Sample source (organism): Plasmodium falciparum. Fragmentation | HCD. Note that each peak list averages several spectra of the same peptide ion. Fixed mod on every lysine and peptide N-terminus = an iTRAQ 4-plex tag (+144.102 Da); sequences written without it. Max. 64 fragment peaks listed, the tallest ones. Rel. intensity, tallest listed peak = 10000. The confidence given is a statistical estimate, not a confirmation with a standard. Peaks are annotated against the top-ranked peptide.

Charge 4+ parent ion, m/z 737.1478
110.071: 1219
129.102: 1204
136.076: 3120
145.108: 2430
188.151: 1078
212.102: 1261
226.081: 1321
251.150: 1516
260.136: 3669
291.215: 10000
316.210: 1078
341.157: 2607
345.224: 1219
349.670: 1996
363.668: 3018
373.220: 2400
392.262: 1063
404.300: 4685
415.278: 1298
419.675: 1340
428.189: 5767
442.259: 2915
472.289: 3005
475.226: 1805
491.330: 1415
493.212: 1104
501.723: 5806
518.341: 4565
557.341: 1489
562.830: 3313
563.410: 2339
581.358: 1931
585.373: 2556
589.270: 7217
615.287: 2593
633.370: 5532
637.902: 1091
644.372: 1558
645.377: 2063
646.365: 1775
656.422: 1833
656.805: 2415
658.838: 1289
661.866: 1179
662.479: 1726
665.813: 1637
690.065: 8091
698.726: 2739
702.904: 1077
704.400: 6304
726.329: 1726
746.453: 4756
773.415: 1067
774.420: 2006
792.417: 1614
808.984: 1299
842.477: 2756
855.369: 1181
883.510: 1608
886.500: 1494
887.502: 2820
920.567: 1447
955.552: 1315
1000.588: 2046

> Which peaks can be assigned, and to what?
y1 (291.215), y2 (563.410), y3 (662.479), y5 (920.567), y7^2 (581.358), y8^2 (637.902), b3 (475.226), b4 (589.270), b5 (726.329), b5^2 (363.668), b6 (855.369), b6^2 (428.189), b7^2 (501.723), b9^2 (615.287), b10^2 (665.813), b6-NH3^2 (419.675), b7-NH3^2 (493.212), b10-H2O^2 (656.805), internal LNTI (442.259), imm. H (110.071), intact tag (145.108)

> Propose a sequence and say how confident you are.
SNENHEFLNTINNLIQEEVKK (confidence 99%)

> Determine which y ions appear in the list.
y1, y2, y3, y5, y7 and y8.

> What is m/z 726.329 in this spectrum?
That's b5 at m/z 726.329, in other words the first 5 residues (SNENH), charge 1+.